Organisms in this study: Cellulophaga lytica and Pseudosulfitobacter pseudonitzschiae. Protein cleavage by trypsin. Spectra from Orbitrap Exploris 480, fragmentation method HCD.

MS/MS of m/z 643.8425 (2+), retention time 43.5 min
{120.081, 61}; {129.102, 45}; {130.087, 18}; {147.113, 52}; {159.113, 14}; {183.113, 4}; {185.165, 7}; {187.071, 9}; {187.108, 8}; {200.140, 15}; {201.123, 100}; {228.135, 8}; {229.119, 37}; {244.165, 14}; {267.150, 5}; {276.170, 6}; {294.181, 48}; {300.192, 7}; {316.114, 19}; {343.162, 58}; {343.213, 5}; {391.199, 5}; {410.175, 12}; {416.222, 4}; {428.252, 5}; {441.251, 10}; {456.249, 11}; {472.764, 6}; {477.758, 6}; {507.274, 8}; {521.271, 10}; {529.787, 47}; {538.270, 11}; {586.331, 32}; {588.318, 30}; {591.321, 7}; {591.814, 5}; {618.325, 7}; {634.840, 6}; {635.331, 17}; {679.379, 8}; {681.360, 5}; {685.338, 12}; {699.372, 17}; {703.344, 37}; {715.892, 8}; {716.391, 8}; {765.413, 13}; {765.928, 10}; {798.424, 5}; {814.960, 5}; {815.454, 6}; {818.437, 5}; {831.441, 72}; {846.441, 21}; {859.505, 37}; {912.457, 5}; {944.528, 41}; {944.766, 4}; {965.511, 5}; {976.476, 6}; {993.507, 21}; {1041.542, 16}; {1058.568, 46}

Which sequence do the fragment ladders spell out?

A neutral mass of 1285.670 Da follows from the precursor at m/z 643.8425 with charge 2+.

y series from the C-terminal end, starting value H2O + H+ (19.018):
y1 147.113: +128.095 = K
y2 294.181: +147.068 = F
y3 441.251: +147.070 = F
y4 588.318: +147.067 = F
y5 703.344: +115.026 = D
y6 831.441: +128.097 = K
y7 944.528: +113.087 = L/I
y8 1058.568: +114.040 = N
Delta mass, final y ion to intact peptide (MH+): 228.11 = perhaps D + L/I, or E + V, or M + P (order unknown)

b series, reading in from the N-terminus, initial value a proton (1.007):
b2 229.119: +228.112 = perhaps D + L/I, or E + V, or M + P (order unknown)
b3 343.162: +114.043 = N
b4 456.249: +113.087 = L/I
b6 699.372: +243.123 = perhaps D + K, or R + S (order unknown)
b7 846.441: +147.069 = F
b8 993.507: +147.066 = F
Subtracting water and the last b ion from MH+: 275.16 = perhaps F + K (order unknown)

Sequence with mass gaps: <228.112>NLKDFFFK. Leu and Ile weigh the same, so both are written L.

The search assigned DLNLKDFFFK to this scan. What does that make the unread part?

228.112 = DL (calculated 228.111)
Total: 1285.671 Da calculated, 1285.670 Da from the precursor.

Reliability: confident, 99%
Matched peaks: Imm-F at 120.081, y1-H2O+ at 129.102, y1-NH3+ at 130.087, y1+ at 147.113, int. LN-CO at 200.140, a2+ at 201.123, int. LN at 228.135, b2+ at 229.119, y2-H2O+ at 276.170, y2+ at 294.181, b3+ at 343.162, int. KDF at 391.199, int. DFF at 410.175, y6++ at 416.222, a4+ at 428.252, y3+ at 441.251, b4+ at 456.249, y7++ at 472.764, y8-NH3++ at 521.271, y8++ at 529.787, int. KDFF at 538.270, y9++ at 586.331, y4+ at 588.318, precursor-H2O++ at 634.840, precursor-NH3++ at 635.331, b6-H2O+ at 681.360, y5-H2O+ at 685.338, b6+ at 699.372, y5+ at 703.344, a7+ at 818.437, y6+ at 831.441, b7+ at 846.441, y7+ at 944.528, a8+ at 965.511, b8-NH3+ at 976.476, b8+ at 993.507, y8-NH3+ at 1041.542, y8+ at 1058.568